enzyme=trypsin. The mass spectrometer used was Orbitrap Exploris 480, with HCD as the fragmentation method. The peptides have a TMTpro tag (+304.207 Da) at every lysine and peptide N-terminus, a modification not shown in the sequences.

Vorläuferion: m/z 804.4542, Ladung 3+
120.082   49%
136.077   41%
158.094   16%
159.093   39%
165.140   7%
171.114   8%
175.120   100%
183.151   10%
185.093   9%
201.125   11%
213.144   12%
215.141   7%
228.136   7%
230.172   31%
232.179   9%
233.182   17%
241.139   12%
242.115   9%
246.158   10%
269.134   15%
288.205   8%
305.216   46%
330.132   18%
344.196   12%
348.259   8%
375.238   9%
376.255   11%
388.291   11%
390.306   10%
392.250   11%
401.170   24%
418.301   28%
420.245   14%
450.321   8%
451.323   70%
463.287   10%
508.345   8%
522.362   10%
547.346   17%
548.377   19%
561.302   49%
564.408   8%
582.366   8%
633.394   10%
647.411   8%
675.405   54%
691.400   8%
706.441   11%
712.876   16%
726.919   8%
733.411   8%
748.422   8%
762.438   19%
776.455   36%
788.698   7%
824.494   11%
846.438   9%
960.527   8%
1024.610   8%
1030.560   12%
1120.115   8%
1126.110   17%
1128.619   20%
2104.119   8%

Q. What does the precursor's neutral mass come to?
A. 2410.341 Da, calculated as (m/z − 1.00728) × 3.

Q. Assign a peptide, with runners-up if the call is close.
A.
  ALEDSEKALGLDGESIR (99%)

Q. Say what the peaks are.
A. 158.094 y1-NH3; 175.120 y1; 288.205 y2; 305.216 cleaved tag; 348.259 a1; 375.238 y3; 376.255 b1; 561.302 y5; 633.394 int EKA; 691.400 b7(2+); 726.919 b8(2+); 733.411 b4; 846.438 y8; 1030.560 y10

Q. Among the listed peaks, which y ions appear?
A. y1, y2, y3, y5, y8 and y10.

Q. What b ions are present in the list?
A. b1, b4, b7 and b8.

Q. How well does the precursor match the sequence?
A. The deviation from the calculated m/z of 804.4473 is +8.6 ppm.